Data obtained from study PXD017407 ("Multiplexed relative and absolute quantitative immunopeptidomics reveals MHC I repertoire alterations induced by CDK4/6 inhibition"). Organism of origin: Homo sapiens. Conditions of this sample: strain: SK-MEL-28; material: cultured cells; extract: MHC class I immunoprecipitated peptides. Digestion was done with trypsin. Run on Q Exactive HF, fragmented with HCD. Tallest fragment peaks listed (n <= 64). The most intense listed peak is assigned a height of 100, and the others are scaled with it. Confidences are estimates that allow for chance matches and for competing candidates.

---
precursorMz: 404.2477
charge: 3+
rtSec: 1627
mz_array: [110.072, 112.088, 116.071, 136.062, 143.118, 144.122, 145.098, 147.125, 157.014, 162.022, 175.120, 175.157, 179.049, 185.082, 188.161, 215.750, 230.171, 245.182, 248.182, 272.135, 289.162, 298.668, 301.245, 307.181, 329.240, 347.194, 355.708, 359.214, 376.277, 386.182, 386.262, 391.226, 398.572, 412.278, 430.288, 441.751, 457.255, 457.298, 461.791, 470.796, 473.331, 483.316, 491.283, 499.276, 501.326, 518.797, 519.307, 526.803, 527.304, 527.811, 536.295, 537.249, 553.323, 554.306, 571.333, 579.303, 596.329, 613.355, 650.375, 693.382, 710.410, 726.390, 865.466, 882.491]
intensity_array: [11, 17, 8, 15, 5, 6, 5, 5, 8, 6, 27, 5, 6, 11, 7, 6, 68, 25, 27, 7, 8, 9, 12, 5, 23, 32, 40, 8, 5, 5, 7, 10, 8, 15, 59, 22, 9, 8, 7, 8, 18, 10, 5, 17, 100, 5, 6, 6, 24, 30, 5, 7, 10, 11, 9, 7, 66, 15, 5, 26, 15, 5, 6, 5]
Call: [TMT6plex]-VTAPPARNR (99%)
Precursor error: +5.6 ppm; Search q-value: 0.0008; Protein match: CGG triplet repeat-binding protein 1 (CGGBP1, Q9UFW8); Species: Homo sapiens; Observed mass: 1209.721 Da; Specificity: one end was not made by the enzyme
Fragment assignments: 501.33 [b_3], 230.17 [cleaved tag], 596.33 [y_5-17], 430.29 [b_2], 355.71 [y_6(2+)], 347.19 [y_6-17(2+)], 175.12 [y_1], 693.38 [y_6-17], 329.24 [b_1], 441.75 [y_8(2+)], 473.33 [a_3], 499.28 [y_4-17], 112.09 [immonium R-17], 710.41 [y_6], 613.36 [y_5], 412.28 [b_2-18], 301.25 [a_1], 483.32 [b_3-18], 391.23 [y_7(2+)], 298.67 [y_5-17(2+)], 398.57 [parent-17(3+)], 289.16 [y_2], 461.79 [b_7(2+)], 272.14 [y_2-17], 865.47 [y_8-17], 307.18 [y_5(2+)], 882.49 [y_8], 536.30 [int(PPARN)]